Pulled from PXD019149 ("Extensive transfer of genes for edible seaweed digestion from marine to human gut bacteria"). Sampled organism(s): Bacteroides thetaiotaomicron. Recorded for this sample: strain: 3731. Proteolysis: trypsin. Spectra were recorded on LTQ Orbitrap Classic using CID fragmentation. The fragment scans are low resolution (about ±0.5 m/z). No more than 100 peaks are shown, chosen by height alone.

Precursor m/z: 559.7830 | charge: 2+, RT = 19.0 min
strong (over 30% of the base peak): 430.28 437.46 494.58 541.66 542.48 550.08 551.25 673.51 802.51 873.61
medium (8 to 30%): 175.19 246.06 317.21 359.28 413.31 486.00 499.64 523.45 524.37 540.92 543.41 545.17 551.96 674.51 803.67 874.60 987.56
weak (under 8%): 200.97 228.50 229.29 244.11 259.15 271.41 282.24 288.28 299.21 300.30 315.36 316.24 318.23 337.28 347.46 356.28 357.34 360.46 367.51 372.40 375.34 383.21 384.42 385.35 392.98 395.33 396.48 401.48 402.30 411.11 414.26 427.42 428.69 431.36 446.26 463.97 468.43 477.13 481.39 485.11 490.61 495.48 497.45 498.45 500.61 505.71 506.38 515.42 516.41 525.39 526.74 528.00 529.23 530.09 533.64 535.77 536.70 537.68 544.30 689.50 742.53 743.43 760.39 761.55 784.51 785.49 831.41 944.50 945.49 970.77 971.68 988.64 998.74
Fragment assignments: 175.19 (y_1 +R), 288.28 (y_2 +L), 359.28 (y_3 +A), 430.28 (y_4 +A), 673.51 (y_6 +DK), 802.51 (y_7 +E), 873.61 (y_8 +A), 437.46 (y_8++), 987.56 (y_9 +N), 494.58 (y_9++), 246.06 (b_2 +MN), 317.21 (b_3 +A), 446.26 (b_4 +E), 760.39 (b_7 +DKA), 831.41 (b_8 +A), 944.50 (b_9 +L), 413.31 (y_4-NH3), 784.51 (y_7-H2O), 299.21 (b_3-H2O), 743.43 (b_7-NH3), 551.25 (precursor-H2O++), 360.46 (y_3 13C), 414.26 (y_4-NH3 13C), 431.36 (y_4 13C), 674.51 (y_6 13C), 761.55 (b_7 13C), 803.67 (y_7 13C), 874.60 (y_8 13C), 945.49 (b_9 13C), 988.64 (y_9 13C)
Suggested sequence: MNAEDKAALR (prob. 0.99)
Elemental formula: C45H79N15O16S; Calculated monoisotopic mass: 1117.5550 Da; Error: -3.2 ppm; Protein's organism: Bacteroides thetaiotaomicron; Neutral mass: 1117.551 Da; Residues the ladder does not order: D5-K6